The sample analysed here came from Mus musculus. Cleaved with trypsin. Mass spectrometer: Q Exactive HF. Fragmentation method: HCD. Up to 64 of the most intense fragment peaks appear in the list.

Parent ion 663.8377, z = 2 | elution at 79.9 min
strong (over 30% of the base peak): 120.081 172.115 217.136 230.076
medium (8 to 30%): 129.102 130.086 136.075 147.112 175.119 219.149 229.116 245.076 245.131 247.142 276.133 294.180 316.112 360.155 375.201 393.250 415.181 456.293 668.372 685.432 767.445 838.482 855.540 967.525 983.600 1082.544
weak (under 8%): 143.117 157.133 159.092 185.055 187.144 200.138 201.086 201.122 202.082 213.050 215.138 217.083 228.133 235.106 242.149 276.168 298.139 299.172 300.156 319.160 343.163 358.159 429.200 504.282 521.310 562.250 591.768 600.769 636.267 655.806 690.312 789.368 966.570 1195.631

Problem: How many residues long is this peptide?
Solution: It contains 11 residues.

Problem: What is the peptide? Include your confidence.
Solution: MLDEAVFQVFK
Conf.: firm

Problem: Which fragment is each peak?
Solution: a(2) at 217.136 | imm F at 120.081 | y(9) at 1082.544 | DEA internal at 316.112 | y(1)-H2O at 129.102 | y(5) at 668.372 | y(1) at 147.112 | y(2) at 294.180 | VF-CO internal at 219.149 | VFQ internal at 375.201 | FQ internal at 276.133 | y(7) at 838.482 | b(2) at 245.131 | DE internal at 245.076 | DEAV internal at 415.181 | b(3) at 360.155 | y(3) at 393.250 | LD internal at 229.116 | y(6) at 767.445 | y(8) at 967.525 | VF internal at 247.142 | y(1)-NH3 at 130.086 | LD-CO internal at 201.122 | DE-CO internal at 217.083 | y(4) at 521.310 | LDEA internal at 429.200 | EA internal at 201.086 | QV internal at 228.133 | LDE internal at 358.159 | y(4)-NH3 at 504.282 | EAV internal at 300.156 | y(10) at 1195.631 | QV-CO internal at 200.138 | y(2)-H2O at 276.168

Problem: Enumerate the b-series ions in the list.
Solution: b2 and b3.

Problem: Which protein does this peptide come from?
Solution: Neuron navigator 1 (Nav1, Q8CH77), residues 1455 to 1465.

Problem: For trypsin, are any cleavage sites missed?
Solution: Missed cleavages: none.